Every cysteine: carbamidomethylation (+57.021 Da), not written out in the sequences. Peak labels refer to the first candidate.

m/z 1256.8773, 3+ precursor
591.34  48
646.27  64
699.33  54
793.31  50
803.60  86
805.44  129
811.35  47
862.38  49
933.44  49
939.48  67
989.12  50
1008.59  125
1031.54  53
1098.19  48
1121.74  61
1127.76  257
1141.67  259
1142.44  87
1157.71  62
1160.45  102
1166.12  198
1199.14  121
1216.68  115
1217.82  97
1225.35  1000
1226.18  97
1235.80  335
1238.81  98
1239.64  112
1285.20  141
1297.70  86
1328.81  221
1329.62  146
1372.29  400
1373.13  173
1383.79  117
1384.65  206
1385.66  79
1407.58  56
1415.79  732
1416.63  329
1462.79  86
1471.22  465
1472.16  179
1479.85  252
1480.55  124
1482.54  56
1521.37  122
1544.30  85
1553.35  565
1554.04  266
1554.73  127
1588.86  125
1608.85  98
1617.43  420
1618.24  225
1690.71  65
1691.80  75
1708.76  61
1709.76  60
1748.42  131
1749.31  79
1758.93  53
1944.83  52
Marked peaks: 699.33 (y6), 862.38 (y7), 933.44 (y8), 803.60 (y13²⁺), 989.12 (y16²⁺), 1098.19 (y18²⁺), 1141.67 (y19²⁺), 1199.14 (y20²⁺), 1285.20 (y22²⁺), 1328.81 (y23²⁺), 1372.29 (y24²⁺), 1415.79 (y25²⁺), 1479.85 (y26²⁺), 1553.35 (y27²⁺), 1588.86 (y28²⁺), 1617.43 (y29²⁺), 1690.71 (y30²⁺), 1127.76 (y30³⁺), 1748.42 (y31²⁺), 1166.12 (y31³⁺), 811.35 (b7), 939.48 (b8), 1544.30 (y27-H2O²⁺), 646.27 (b6-H2O), 793.31 (b7-H2O)
Peptide candidates:
#1 SWDFGAFQSSSATDSSMEEIFQHLM(ox)AYHQEASK: moderate, 70%
#2 SWDFGAFQSSSATDSSM(ox)EEIFQHLMAYHQEASK: very low, 30%
Too few site-determining ions to place the modification firmly.
Taxon: Homo sapiens
Measured neutral mass: 3767.610 Da

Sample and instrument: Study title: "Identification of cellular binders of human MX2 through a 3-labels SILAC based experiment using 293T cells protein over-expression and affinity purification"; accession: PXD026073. The sample derives from Homo sapiens. Conditions of this sample: strain: 293T; material: cell lysate; extract: streptavidin affinity purification. Peptides were generated by digestion with trypsin. The measurements were made on LTQ Orbitrap Velos. Fragments were measured at unit resolution, so match them within 0.5 m/z.